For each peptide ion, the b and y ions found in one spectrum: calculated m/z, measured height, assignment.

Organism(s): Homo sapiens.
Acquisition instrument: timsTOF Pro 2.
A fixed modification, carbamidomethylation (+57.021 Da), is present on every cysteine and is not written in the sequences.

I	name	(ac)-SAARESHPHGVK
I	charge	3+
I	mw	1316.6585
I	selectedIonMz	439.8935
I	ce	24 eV
Ion m/z    Relative   label
--------------------------------
269.161    42         y5^2+
272.124    48         b3
303.203    100        y3
381.206    34         y7^2+
391.183    45         b7^2+
428.225    4          b4
440.262    23         y4
508.239    49         b9^2+
536.750    50         b10^2+
537.314    31         y5
557.268    44         b5
586.284    53         b11^2+
594.815    48         y11^2+
644.300    24         b6
781.359    42         b7

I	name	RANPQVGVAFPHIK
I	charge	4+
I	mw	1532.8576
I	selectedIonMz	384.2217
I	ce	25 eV
Ion m/z    Relative   label
--------------------------------
260.197    50         y2
494.309    100        y4
567.300    63         b5
641.377    83         y5
712.414    85         y6
811.482    57         y7

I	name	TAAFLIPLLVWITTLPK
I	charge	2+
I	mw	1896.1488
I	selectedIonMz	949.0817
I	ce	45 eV
Ion m/z    Relative   label
--------------------------------
244.129    14         b3
504.282    100        b5
559.345    43         y5
617.366    39         b6
827.503    64         b8
858.508    29         y7
957.577    29         y8
1280.798   31         y11
1506.966   18         y13

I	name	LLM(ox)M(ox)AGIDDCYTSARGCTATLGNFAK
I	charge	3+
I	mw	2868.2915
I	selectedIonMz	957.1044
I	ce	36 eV
Ion m/z    Relative   label
--------------------------------
374.211    61         b3
521.246    46         b4
649.305    71         b6
649.367    67         y6
762.389    37         b7
939.435    55         y17^2+
1054.462   54         y19^2+
1111.004   85         y20^2+
1139.515   47         y21^2+
1175.034   55         y22^2+
1248.551   33         y23^2+
1322.069   100        y24^2+

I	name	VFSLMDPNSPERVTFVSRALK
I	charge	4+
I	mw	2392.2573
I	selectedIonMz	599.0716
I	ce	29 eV
Ion m/z    Relative   label
--------------------------------
574.367    43         y5
701.912    82         y12^2+
745.428    53         y13^2+
802.449    42         y14^2+
850.976    100        y15^2+
908.489    41         y16^2+
974.009    53         y17^2+
1067.541   13         b19^2+

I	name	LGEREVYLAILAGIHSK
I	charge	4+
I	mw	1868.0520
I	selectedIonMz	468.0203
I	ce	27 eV
Ion m/z    Relative   label
--------------------------------
541.309    66         y5
593.353    100        y11^2+
612.346    65         y6
707.409    65         y13^2+
847.431    91         b7
909.552    82         y9

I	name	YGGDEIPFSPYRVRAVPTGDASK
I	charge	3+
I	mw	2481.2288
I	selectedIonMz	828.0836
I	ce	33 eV
Ion m/z    Relative   label
--------------------------------
305.182    44         y3
393.140    84         b4
420.209    88         y4
522.183    80         b5
635.267    78         b6
675.331    55         y7
774.399    59         y8
819.407    24         b14^2+
924.492    35         y17^2+
981.034    71         y18^2+
1045.555   100        y19^2+
1089.534   78         b20^2+
1131.579   69         y21^2+
1168.569   62         b22^2+

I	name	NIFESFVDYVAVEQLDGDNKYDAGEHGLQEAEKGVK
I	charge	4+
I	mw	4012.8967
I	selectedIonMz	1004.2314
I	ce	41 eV
Ion m/z    Relative   label
--------------------------------
228.134    33         b2
375.203    70         b3
431.298    56         y4
504.245    51         b4
591.277    45         b5
726.876    75         y14^2+
738.346    34         b6
760.420    30         y7
837.414    37         b7
929.968    41         y17^2+
952.441    24         b8
986.990    42         y18^2+
1115.504   35         b9
1142.542   100        b20^2+
1214.573   70         b10
1315.620   59         y24^2+
1400.673   84         y26^2+

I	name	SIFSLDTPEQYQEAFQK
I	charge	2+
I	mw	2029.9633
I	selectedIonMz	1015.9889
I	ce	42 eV
Ion m/z    Relative   label
--------------------------------
348.192    30         b3
422.240    27         y3
435.224    36         b4
493.277    44         y4
548.308    30         b5
622.320    39         y5
663.335    19         b6
750.378    14         y6
764.383    100        b7
861.435    14         b8
913.441    26         y7
990.478    15         b9
1041.500   20         y8
1267.595   47         y10
1368.643   11         y11
1409.658   31         b12
1483.670   33         y12
1538.701   15         b13
1596.754   12         y13
1683.786   7          y14

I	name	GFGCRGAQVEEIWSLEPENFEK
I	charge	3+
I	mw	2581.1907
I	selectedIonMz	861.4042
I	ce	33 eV
Ion m/z    Relative   label
--------------------------------
531.743    25         b10^2+
537.267    12         y4
546.764    14         y9^2+
578.250    16         b5
596.264    37         b11^2+
639.804    31         y10^2+
652.806    81         b12^2+
666.309    13         y5
696.346    22         y11^2+
706.309    14         b7
745.846    24         b13^2+
760.867    16         y12^2+
763.362    100        y6
789.362    25         b14^2+
834.368    19         b8
845.904    47         b15^2+
892.405    45         y7
910.425    37         b16^2+
933.436    17         b9
1005.489   22         y8
1062.479   11         b10
1080.494   33         b19^2+
1092.521   33         y9
1154.029   19         b20^2+
1191.521   10         b11
1218.550   4          b21^2+
1278.600   19         y10
1304.605   15         b12
1391.684   19         y11

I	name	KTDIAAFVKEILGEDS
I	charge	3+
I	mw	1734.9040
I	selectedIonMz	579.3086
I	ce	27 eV
Ion m/z    Relative   label
--------------------------------
221.077    78         y2
407.141    11         y4
423.740    60         b8^2+
458.261    59         b4
520.225    27         y5
529.298    30         b5
552.308    37         b10^2+
600.335    31         b6
608.850    67         b11^2+
665.392    55         b12^2+
693.903    51         b13^2+
747.404    44         b7
758.424    67         b14^2+
762.352    5          y7
815.938    100        b15^2+
846.472    39         b8

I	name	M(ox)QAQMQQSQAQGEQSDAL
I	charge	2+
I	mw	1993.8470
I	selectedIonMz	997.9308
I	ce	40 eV
Ion m/z    Relative   label
--------------------------------
606.237    100        b5
719.321    81         y7
862.355    74         b7
918.416    75         y9
1077.445   28         b9
1148.482   58         b10
1276.541   43         b11
1462.605   25         b13
1520.665   7          y14

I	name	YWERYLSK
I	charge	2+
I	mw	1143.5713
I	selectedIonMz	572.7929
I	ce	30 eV
Ion m/z    Relative   label
--------------------------------
347.229    99         y3
350.150    100        b2
510.292    21         y4
666.393    65         y5
795.436    99         y6
798.357    92         b5
911.441    77         b6
981.515    93         y7
998.473    75         b7